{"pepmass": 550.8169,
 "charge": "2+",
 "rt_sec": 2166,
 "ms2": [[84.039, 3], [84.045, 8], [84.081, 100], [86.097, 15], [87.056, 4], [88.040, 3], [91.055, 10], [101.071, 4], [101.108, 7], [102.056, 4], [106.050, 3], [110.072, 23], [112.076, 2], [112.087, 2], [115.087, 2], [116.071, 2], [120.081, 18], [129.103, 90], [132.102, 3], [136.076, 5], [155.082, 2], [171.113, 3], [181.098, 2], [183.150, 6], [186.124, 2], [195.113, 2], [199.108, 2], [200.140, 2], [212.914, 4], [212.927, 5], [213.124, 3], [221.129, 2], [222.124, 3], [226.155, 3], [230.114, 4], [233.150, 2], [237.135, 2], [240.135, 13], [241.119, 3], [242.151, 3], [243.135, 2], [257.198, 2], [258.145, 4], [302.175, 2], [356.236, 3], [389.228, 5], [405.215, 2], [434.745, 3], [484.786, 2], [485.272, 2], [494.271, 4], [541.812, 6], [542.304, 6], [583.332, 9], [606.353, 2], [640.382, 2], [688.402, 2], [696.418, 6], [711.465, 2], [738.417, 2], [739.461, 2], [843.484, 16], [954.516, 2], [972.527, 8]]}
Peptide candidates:
  KEFIGRHTL	0.99
Monoisotopic mass: 1099.6138 Da | Share of listed intensity explained: 55% | Source protein: Zinc finger protein 445 (ZNF445, P59923) | Taxon: Homo sapiens | Order not fixed by the main ion series: G5-H7
Assigned peaks: imm(E-H2O) at 84.045; imm(K-NH3) at 84.081; imm(L/I) at 86.097; a1 at 101.108; imm(E) at 102.056; imm(H) at 110.072; imm(R-NH3) at 112.087; imm(F) at 120.081; y1 at 132.102; y2 at 233.150; b2-H2O at 240.135; b2-NH3 at 241.119; b2 at 258.145; b3 at 405.215; b7++ at 434.745; b8++ at 485.272; p-H2O++ at 541.812; p-NH3++ at 542.304; y5 at 583.332; y6 at 696.418; y7 at 843.484; y8-H2O at 954.516; y8 at 972.527

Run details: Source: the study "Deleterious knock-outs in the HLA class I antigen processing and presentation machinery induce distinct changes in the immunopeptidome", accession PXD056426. organism=Homo sapiens. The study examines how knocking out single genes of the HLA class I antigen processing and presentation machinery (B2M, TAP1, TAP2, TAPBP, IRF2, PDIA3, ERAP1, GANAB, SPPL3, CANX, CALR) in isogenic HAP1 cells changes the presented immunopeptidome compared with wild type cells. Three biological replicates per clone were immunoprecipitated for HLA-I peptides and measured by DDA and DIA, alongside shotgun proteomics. Experimental condition: strain: HAP1; material: cultured cells; extract: HLA class I immunopeptides (W6/32 immunoprecipitation). There was no protease digestion in this experiment. MS2 spectra: HCD, acquired on Q Exactive HF.